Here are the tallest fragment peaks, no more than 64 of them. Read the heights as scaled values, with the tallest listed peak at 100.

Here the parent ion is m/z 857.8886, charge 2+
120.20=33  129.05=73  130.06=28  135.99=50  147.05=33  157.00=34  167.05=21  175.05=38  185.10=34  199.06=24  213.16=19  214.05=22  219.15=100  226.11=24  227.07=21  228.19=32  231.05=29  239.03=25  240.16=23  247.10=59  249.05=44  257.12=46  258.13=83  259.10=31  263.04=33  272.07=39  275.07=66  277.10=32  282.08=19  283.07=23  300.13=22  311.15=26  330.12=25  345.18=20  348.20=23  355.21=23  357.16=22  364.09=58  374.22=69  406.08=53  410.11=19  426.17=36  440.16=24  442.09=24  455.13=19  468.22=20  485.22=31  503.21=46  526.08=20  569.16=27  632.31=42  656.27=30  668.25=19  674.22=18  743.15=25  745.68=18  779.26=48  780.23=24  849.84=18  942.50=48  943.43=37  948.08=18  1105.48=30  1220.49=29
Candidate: VFTM[Oxidation]DYYFEEVQK
ID confidence: very high
Theoretical neutral mass: 1713.7596 Da; Precursor mass error: +1.8 ppm; Protein: Copine-7 (Cpne7, H1UBN0); Location: 74-86; Protein's organism: Rattus norvegicus; Neutral mass: 1713.763 Da; Residues the ladder does not order: V1-F2
Fragment annotation:
  120.20 imm. F
  129.05 y1-H2O
  135.99 imm. Y
  147.05 y1
  219.15 a2
  247.10 b2
  257.12 y2-H2O
  275.07 y2
  330.12 b3-H2O
  348.20 b3
  357.16 y3-NH3
  374.22 y3
  503.21 y4
  632.31 y5
  779.26 y6
  780.23 y6 13C
  942.50 y7
  1105.48 y8
  1220.49 y9

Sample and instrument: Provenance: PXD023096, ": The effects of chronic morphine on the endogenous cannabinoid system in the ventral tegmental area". Sampled organism(s): Rattus norvegicus. Recorded for this sample: strain: Sprague Dawley; material: ventral tegmental area tissue; extract: RIPA lysate, SDS-PAGE in-gel trypsin digest. These spectra were measured on Orbitrap Fusion Lumos. Expect fragment mass errors of up to 0.5 m/z.